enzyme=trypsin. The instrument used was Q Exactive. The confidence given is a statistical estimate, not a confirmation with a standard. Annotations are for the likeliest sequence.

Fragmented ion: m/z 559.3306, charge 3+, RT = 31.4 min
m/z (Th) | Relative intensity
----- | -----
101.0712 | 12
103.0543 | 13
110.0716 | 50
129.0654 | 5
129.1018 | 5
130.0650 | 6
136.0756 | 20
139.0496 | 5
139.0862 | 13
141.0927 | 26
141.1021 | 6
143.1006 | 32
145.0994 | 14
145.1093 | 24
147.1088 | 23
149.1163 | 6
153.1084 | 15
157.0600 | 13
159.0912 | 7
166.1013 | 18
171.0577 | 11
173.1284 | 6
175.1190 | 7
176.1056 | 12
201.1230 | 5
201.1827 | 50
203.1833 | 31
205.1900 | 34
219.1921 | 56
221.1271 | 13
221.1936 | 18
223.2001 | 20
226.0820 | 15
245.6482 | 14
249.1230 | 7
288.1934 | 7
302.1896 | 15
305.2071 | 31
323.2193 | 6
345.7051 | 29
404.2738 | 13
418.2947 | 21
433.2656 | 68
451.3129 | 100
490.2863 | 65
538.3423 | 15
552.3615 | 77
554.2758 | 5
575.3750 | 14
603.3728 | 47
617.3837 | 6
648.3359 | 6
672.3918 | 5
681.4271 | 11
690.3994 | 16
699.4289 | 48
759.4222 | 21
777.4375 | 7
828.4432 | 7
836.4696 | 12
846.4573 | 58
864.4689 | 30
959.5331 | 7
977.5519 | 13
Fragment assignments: 451.3129 = y_1+ | 552.3615 = y_2+ | 699.4289 = y_3+ | 433.2656 = b_1+ | 490.2863 = b_2+ | 603.3728 = b_3+ | 690.3994 = b_4+ | 777.4375 = b_5+ | 864.4689 = b_6+ | 977.5519 = b_7+ | 681.4271 = y_3-H2O+ | 672.3918 = b_4-H2O+ | 759.4222 = b_5-H2O+ | 846.4573 = b_6-H2O+ | 959.5331 = b_7-H2O+ | 575.3750 = a_3+ | 836.4696 = a_6+ | 173.1284 = internal LS-CO | 201.1230 = internal LS | 221.1271 = internal FT-CO | 249.1230 = internal FT | 101.0712 = immonium Q
Match: [iTRAQ8plex]-QGLSSSIFTK[iTRAQ8plex]
Posterior probability: 99%
Other candidates: n/a
Elemental formula: C61[13C]14H126N18[15N]2O22
Share of listed intensity explained: 47%
Backbone bonds with an ion: 9 of 9
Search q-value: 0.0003
Precursor neutral mass: 1674.970 Da